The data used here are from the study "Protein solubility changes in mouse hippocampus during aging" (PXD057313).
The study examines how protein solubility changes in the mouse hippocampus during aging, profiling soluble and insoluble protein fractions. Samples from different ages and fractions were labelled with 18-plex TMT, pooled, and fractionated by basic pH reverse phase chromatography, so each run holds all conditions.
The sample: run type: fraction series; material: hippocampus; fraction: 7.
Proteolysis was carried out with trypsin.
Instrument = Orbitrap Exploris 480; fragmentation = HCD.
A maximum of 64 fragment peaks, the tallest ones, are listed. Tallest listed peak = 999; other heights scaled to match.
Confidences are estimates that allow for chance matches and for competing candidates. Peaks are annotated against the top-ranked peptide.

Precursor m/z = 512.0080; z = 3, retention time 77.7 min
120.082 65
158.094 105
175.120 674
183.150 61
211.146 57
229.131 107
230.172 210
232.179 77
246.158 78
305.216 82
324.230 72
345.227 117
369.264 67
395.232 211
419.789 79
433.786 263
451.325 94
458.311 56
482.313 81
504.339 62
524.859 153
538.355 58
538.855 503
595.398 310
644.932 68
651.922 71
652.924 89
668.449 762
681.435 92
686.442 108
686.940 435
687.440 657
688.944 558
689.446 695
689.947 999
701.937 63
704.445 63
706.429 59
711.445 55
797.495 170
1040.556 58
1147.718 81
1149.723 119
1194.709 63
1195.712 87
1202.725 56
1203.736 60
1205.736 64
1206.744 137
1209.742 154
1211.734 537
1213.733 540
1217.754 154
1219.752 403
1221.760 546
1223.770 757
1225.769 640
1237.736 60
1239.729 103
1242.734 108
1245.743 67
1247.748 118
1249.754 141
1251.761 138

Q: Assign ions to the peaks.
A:
y1 +R 175.12
y2 +A 246.16
y3 +V 345.23
y4 +I 458.31
y6 +PL 668.45
y7 +E 797.50
b1²⁺ +(tmtpro)-K(tmtpro) 369.26
b2²⁺ +E 433.79
b3²⁺ +P 482.31
b4²⁺ +L 538.86
b5²⁺ +I 595.40
b6²⁺ +V 644.93
y1-NH3 158.09
y2-NH3 229.13
internal PLI 324.23
whole tag 305.22

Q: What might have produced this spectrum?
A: (tmtpro)-K(tmtpro)EPLIVAR (99%)

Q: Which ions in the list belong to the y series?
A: y1, y2, y3, y4, y6 and y7.

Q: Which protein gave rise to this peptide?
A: Probable cysteine--tRNA ligase, mitochondrial (Cars2, Q8BYM8), residues 47 to 54.

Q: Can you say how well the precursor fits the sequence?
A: Since the calculated m/z is 512.0039, the error works out to +8.0 ppm.

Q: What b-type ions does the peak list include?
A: b1, b2, b3, b4, b5 and b6.